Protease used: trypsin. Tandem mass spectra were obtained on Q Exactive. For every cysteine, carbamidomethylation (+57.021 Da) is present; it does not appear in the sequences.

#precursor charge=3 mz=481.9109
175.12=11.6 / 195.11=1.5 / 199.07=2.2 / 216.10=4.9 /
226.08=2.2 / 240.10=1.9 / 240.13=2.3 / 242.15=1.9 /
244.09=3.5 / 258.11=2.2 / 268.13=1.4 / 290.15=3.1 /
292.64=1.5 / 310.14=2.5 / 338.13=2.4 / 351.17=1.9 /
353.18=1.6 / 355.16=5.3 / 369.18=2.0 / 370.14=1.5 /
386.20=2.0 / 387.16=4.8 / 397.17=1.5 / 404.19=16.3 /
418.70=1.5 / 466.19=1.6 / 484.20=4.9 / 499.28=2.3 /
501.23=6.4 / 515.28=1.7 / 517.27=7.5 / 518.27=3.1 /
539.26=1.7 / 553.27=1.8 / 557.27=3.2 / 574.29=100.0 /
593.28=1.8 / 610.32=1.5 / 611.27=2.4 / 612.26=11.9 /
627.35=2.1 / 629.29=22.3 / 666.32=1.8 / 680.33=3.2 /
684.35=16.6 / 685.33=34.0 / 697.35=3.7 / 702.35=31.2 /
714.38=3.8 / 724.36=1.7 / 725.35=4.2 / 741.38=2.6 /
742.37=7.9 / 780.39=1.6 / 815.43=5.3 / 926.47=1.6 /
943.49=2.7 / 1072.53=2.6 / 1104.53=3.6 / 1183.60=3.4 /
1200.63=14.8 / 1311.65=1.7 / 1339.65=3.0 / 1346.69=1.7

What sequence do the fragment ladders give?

The precursor at m/z 481.9109, charge 3+, has a neutral mass of 1442.711 Da.

y series read C-terminus first; origin at water plus a proton (19.018):
y1 175.12: +156.10 = R
y2 290.15: +115.03 = D
y3 404.19: +114.04 = N
y4 517.27: +113.08 = L/I
y5 574.29: +57.02 = G
y6 702.35: +128.06 = Q
y7 815.43: +113.08 = L/I
y8 943.49: +128.06 = Q
y9 1072.53: +129.04 = E
y10 1200.63: +128.10 = K
Beyond the last y ion, up to the whole peptide (MH+): 243.09 = a gap, perhaps D + Q, or E + N, or G + W

The b ions, taken from the N-terminus, build up from a proton (1.007):
b2 244.09: +243.08 = a gap, perhaps D + Q, or E + N, or G + W
b4 501.23: +257.14 = a gap, perhaps E + K, or R + T
b5 629.29: +128.06 = Q
b6 742.37: +113.08 = L/I

Reading, N- to C-terminus: {243.08}KEQLQGLNDR (unresolved stretches are given as masses). Each L may be isoleucine.

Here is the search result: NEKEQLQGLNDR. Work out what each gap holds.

243.08 = NE (calculated 243.086)
Whole peptide: calculated 1442.711 Da, measured 1442.711.

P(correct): 99%
Annotation: 175.12 -> y1 | 216.10 -> a2 | 226.08 -> b2-H2O | 240.10 -> internal-EQ-H2O | 242.15 -> internal-QL | 244.09 -> b2 | 258.11 -> internal-EQ | 290.15 -> y2 | 355.16 -> b3-NH3 | 386.20 -> internal-KEQ | 387.16 -> y3-NH3 | 404.19 -> y3 | 484.20 -> b4-NH3 | 499.28 -> internal-KEQL | 501.23 -> b4 | 517.27 -> y4 | 557.27 -> y5-NH3 | 574.29 -> y5 | 611.27 -> b5-H2O | 612.26 -> b5-NH3 | 629.29 -> b5 | 684.35 -> y6-H2O | 685.33 -> y6-NH3 | 702.35 -> y6 | 714.38 -> a6 | 724.36 -> b6-H2O | 725.35 -> b6-NH3 | 742.37 -> b6 | 815.43 -> y7 | 926.47 -> y8-NH3 | 943.49 -> y8 | 1072.53 -> y9 | 1183.60 -> y10-NH3 | 1200.63 -> y10 | 1311.65 -> y11-H2O